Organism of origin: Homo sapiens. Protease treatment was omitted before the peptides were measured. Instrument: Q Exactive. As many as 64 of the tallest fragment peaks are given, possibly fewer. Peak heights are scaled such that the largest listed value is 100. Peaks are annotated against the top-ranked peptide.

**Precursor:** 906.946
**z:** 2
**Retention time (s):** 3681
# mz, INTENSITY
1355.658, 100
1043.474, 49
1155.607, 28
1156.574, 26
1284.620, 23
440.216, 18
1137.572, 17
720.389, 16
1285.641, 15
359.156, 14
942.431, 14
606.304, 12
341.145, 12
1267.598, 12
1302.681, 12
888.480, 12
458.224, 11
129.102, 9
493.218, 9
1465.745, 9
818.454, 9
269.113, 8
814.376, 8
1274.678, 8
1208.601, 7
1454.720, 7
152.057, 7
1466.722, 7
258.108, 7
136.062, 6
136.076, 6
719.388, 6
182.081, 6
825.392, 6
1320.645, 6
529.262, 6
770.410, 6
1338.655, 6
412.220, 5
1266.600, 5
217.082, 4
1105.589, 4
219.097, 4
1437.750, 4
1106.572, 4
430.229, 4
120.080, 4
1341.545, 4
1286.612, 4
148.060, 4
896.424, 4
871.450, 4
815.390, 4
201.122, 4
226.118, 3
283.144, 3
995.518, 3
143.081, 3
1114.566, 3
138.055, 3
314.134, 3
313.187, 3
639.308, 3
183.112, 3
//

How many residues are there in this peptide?
Peptide length = 16 residues.

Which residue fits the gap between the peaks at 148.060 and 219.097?
Observed difference: 71.037. Matching residue: alanine (A). Residue mass: 71.037.

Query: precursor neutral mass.
By the relation M = (m/z − 1.00728) × 2, M is 1811.877 Da.

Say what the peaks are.
148.060 (y1 +E), 219.097 (y2 +A), 814.376 (y6), 942.431 (y7 +Q), 1043.474 (y8 +T), 1284.620 (y10 +QI), 1355.658 (y11 +A), 1454.720 (y12 +V), 143.081 (b2 +AA), 258.108 (b3 +D), 359.156 (b4 +T), 458.224 (b5 +V), 529.262 (b6 +A), 770.410 (b8 +QI), 871.450 (b9 +T), 1155.607 (b11 +QR), 1302.681 (b12 +F), 1465.745 (b13 +Y), 1266.600 (y10-H2O), 1267.598 (y10-NH3), 341.145 (b4-H2O), 440.216 (b5-H2O), 639.308 (b7-H2O), 430.229 (a5), 1274.678 (a12), 1437.750 (a13), 183.112 (TV-H2O internal), 201.122 (TV internal), 217.082 (DT internal), 313.187 (AQI internal), 120.080 (immonium F), 136.076 (immonium Y)

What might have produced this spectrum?
AADTVAQITQRFYEAE (99%)